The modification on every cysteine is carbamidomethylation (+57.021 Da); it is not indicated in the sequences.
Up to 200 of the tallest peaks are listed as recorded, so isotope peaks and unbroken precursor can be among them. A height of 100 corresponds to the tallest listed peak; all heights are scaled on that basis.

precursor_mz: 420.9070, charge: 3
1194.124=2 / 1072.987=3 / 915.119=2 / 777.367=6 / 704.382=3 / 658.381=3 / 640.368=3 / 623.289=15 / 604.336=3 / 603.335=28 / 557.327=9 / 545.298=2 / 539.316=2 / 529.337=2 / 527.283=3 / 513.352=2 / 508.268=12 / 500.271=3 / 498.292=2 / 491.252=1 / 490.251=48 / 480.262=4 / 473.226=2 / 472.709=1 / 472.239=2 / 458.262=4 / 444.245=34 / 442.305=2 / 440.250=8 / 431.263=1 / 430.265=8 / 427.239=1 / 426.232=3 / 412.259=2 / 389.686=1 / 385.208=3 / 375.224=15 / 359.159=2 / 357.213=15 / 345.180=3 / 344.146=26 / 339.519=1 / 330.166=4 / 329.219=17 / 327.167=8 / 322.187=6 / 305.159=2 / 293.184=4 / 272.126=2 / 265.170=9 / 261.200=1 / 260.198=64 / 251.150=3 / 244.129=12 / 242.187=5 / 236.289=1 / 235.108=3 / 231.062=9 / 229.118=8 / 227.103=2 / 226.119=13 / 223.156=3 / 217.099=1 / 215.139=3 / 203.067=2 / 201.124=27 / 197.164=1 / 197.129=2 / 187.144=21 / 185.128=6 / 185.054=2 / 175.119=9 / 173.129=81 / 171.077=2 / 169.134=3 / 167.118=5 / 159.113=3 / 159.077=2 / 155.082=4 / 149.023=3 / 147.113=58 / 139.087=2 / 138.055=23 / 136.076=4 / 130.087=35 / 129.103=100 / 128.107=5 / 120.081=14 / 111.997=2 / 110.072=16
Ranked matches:
- SIKDITIDDLK (99%)
Mods: none
Share of listed intensity explained: 72%
Protein match: Peptidase M16 domain-containing protein (TPE_0594, S5ZSN0)
Measured neutral mass: 1259.699 Da
Order not shown by the fragments: S1-I2
What each peak is:
m/z 129.103: y1-H2O
m/z 173.129: a2
m/z 260.198: y2
m/z 147.113: y1
m/z 490.251: y4
m/z 130.087: y1-NH3
m/z 444.245: b4
m/z 603.335: y5
m/z 201.124: b2
m/z 344.146: internal IDD
m/z 187.144: internal IT-CO
m/z 329.219: b3
m/z 357.213: y3-H2O
m/z 375.224: y3
m/z 244.129: internal KD
m/z 557.327: b5
m/z 231.062: internal DD
m/z 229.118: internal DI
m/z 242.187: y2-H2O
m/z 458.262: internal KDIT
m/z 330.166: internal DIT
m/z 215.139: internal IT
m/z 426.232: b4-H2O
m/z 704.382: y6
m/z 658.381: b6
m/z 640.368: b6-H2O
m/z 604.336: y5 13C
m/z 529.337: a5
m/z 472.239: y4-H2O
m/z 203.067: internal DD-CO
m/z 539.316: b5-H2O
m/z 197.129: internal IT-H2O
m/z 473.226: y4-NH3
m/z 427.239: b4-H2O 13C
m/z 261.200: y2 13C
m/z 491.252: y4 13C

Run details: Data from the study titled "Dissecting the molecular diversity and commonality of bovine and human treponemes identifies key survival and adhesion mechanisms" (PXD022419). Recorded for this sample: organism: Treponema pedis; material: cell pellet. enzyme=trypsin. Source instrument: Q Exactive.